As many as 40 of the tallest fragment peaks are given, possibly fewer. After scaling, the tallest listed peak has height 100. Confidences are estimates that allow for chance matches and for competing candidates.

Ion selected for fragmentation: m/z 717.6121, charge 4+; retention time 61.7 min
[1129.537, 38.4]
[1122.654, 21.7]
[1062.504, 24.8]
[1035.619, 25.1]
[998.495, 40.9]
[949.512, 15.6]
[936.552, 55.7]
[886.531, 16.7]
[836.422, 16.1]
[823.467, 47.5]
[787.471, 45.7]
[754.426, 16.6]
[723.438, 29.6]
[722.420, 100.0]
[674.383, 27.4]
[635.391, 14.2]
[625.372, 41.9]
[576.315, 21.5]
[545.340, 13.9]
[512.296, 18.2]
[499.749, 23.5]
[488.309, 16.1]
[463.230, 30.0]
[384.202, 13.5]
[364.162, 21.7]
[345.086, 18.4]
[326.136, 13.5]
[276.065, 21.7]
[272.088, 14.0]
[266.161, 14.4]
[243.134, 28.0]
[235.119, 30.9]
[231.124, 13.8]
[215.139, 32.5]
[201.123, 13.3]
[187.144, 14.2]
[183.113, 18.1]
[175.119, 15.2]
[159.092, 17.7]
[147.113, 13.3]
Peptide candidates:
1) KHFVLEEDMLEVDC(cam)SVLTPHEVLK: 0.99
Modified residues: carbamidomethylation on C14
Chemical formula: C127H203N31O40S2
Theoretical neutral mass: 2866.4245 Da
Precursor error: -1.8 ppm
Explained intensity: 64%
Cleavages seen: 12 of 23
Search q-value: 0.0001
Protein match: glycine--tRNA ligase (MMYC01_209174, A0A175VUI8)
Residues: 61-84
Organism: Madurella mycetomatis
Explained peaks:
y1: 147.113
int. LT-CO: 187.144
int. LT: 215.139
int. PH: 235.119
int. LE: 243.134
b2: 266.161
int. DC(cam): 276.065
int. PHE: 364.162
int. HFV: 384.202
int. PHEV: 463.230
y4: 488.309
b8(2+): 499.749
b4: 512.296
int. PHEVL: 576.315
y6: 722.420
b6: 754.426
y7: 823.467
y8: 936.552
b8: 998.495
y9: 1035.619
y10: 1122.654
b9: 1129.537

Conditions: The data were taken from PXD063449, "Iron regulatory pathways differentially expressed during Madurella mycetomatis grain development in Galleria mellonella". The origin of the sample is Madurella mycetomatis. Experimental condition: strain: MM55; material: mycelia; treatment: iron limitation; time: 7 days; medium: iron-deplete yeast nitrogen base with glucose and glutamine, pH 6.5; extract: SDS lysate, FASP tryptic digest. The peptides come from proteins digested with trypsin. The measurements used Q Exactive as the mass spectrometer and HCD for fragmentation.